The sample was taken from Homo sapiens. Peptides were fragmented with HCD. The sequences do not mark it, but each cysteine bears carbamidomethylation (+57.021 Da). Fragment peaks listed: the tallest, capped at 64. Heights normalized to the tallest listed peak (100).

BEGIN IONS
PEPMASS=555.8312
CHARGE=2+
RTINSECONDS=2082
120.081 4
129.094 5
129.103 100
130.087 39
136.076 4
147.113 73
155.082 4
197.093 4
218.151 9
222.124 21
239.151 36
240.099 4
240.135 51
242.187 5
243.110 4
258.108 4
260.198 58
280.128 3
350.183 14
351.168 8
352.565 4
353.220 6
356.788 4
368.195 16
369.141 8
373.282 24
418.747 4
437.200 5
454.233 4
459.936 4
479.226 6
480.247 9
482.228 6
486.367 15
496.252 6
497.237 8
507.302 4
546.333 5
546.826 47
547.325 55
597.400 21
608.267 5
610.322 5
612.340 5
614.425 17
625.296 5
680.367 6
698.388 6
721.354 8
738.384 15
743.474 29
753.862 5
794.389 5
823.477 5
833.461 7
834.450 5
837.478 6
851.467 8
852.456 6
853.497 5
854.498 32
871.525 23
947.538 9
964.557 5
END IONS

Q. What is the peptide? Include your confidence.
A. (-17.03)-QKQEQLLLK
Estimated probability: 99%

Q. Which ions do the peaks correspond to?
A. 129.10 = y1-H2O, 147.11 = y1, 260.20 = y2, 547.33 = prec-H2O++ isotope, 240.14 = b2, 546.83 = prec-H2O++, 130.09 = y1-NH3, 854.50 = y7-NH3, 743.47 = y6, 373.28 = y3, 871.53 = y7, 222.12 = b2-H2O, 597.40 = y5-NH3, 614.43 = y5, 368.20 = b3, 486.37 = y4, 738.38 = b6, 350.18 = b3-H2O, 851.47 = b7, 351.17 = b3-NH3, 721.35 = b6-NH3, 497.24 = b4, 833.46 = b7-H2O, 479.23 = b4-H2O, 964.56 = b8, 242.19 = y2-H2O, 625.30 = b5, 608.27 = b5-NH3, 240.10 = int. QE-H2O, 258.11 = int. QE

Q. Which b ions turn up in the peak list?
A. b2, b3, b4, b5, b6, b7 and b8.

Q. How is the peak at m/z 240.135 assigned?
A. For m/z 240.135, the assignment is b2: the first 2 residues (QK), charge 1+.